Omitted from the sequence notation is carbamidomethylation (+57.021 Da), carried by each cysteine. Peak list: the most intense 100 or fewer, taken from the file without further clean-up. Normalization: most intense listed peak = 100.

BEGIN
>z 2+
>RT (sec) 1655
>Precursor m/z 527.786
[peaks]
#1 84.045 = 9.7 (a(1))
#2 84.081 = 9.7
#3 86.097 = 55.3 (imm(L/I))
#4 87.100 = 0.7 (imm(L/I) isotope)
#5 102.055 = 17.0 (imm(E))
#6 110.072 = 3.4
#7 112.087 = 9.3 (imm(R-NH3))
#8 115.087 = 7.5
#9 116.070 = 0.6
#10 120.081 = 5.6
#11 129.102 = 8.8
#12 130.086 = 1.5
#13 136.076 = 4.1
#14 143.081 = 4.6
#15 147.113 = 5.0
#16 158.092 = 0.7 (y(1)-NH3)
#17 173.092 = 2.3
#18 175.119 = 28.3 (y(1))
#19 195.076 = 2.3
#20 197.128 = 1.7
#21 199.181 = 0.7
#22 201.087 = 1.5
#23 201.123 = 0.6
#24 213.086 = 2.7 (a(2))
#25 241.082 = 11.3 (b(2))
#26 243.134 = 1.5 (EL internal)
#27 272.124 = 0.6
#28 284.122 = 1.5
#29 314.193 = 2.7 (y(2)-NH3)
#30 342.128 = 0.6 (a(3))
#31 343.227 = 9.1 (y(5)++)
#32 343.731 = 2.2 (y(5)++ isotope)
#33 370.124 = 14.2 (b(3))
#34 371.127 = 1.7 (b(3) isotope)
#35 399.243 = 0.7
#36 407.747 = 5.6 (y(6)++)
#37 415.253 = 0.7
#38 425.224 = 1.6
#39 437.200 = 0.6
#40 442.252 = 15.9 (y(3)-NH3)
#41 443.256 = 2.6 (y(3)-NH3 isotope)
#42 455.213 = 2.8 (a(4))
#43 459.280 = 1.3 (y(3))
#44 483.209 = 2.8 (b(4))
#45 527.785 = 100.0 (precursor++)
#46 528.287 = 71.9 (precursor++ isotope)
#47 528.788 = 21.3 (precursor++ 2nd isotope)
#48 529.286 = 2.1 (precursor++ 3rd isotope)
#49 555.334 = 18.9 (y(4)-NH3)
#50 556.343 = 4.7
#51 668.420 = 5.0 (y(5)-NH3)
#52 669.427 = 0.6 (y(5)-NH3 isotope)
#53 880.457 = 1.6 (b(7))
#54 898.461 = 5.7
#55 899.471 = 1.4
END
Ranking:
  (-17.03)-QEELLQRR, secure
Mods: cyclisation to pyroglutamate on the N-terminus
Chemical formula: C44H75N15O15
Calculated monoisotopic mass: 1053.5567 Da
Share of listed intensity explained: 84%
Bonds covered: 5 of 7
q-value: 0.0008
Organism: Leishmania mexicana
Observed mass: 1053.557 Da
Order taken from the database: Q1-E2, Q6-R7

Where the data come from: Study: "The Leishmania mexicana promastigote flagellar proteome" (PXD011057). The biological source of the sample is Leishmania mexicana MHOM/GT/2001/U1103. Recorded for this sample: run type: fraction series; time: promastigote stage; material: deflagellated cell bodies; extract: detergent-soluble (1% octylglucoside supernatant); fraction: gel slice 3. Digest: trypsin. Note that the instrument was Q Exactive.